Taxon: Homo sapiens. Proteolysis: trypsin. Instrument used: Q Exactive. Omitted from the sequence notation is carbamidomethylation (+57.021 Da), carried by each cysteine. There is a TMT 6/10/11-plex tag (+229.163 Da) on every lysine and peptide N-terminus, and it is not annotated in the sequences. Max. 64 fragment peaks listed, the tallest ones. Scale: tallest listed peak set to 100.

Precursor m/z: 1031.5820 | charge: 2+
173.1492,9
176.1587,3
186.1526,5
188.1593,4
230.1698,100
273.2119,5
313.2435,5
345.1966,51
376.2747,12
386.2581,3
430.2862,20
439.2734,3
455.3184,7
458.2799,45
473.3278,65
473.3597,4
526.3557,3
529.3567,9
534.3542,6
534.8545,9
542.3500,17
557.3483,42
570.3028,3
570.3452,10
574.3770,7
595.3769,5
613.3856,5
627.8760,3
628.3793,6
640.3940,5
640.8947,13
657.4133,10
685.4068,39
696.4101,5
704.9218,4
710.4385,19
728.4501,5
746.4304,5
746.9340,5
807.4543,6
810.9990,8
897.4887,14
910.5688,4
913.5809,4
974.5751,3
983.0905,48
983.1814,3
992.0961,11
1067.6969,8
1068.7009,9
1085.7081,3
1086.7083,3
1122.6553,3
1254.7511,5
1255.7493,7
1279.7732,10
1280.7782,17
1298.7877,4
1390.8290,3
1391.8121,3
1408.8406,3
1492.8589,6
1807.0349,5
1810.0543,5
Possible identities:
#1 DLVQPDKPAS[Phospho]PK, 0.99
Chemical formula: C81[13C]12H156N18[15N]3O28P; Intensity explained: 69%; Backbone bonds with an ion: 8 of 11; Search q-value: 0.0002; Organism: Homo sapiens; Neutral mass: 2061.149 Da; Residues whose order the peaks leave open: P5-D6, P8-S10
Annotated peaks: [(376.27, "y1 +K"), (473.33, "y2 +P"), (345.20, "b1 +D"), (458.28, "b2 +L"), (557.35, "b3 +V"), (685.41, "b4 +Q"), (897.49, "b6 +PD"), (1254.75, "b7 +K"), (627.88, "b7²⁺"), (455.32, "y2-H2O"), (542.35, "y3-H3PO4"), (613.39, "y4-H3PO4"), (710.44, "y5-H3PO4"), (1067.70, "y6-H3PO4"), (534.35, "y6-H3PO4²⁺"), (1279.77, "y8-H3PO4"), (640.39, "y8-H3PO4²⁺"), (746.43, "b10-H3PO4²⁺"), (430.29, "a2"), (529.36, "a3"), (657.41, "a4"), (526.36, "int. KPA"), (570.35, "int. PDK"), (230.17, "tag ion"), (746.93, "b10-H3PO4²⁺ iso1"), (1068.70, "y6-H3PO4 iso1"), (1255.75, "b7 iso1")]